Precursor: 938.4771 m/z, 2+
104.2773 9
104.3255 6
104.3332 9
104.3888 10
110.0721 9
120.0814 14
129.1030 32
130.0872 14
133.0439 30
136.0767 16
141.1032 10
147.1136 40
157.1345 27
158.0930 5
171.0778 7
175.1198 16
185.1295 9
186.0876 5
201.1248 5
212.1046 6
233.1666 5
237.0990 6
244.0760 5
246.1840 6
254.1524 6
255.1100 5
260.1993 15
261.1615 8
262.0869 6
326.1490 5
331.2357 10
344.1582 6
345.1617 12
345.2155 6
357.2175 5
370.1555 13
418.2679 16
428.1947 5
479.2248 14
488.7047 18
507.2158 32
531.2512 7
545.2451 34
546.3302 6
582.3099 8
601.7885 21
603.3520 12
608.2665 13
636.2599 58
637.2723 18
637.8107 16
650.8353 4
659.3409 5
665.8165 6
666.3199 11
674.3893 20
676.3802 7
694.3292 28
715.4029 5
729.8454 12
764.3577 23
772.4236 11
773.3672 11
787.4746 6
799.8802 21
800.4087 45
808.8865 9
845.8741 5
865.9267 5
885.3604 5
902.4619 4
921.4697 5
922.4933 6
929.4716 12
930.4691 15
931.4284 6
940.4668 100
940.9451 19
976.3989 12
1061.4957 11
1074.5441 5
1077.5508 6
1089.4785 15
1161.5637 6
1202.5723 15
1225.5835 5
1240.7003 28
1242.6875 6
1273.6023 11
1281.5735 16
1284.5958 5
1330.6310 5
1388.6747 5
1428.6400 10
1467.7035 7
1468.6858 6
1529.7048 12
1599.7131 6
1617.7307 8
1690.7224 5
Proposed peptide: unidentified
Precursor neutral mass: 1874.940 Da

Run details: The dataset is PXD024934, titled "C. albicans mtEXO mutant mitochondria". In terms of species, the sample is from Candida albicans. Isolated mitochondria; filter-aided sample preparation with trypsin digestion on 30 kDa spin filters; LC-MS/MS on an LTQ Orbitrap Elite. Experimental condition: material: isolated mitochondria; extract: FASP trypsin digest. The peptides result from digestion with trypsin. The instrument was LTQ Orbitrap Elite, and the fragmentation method was HCD.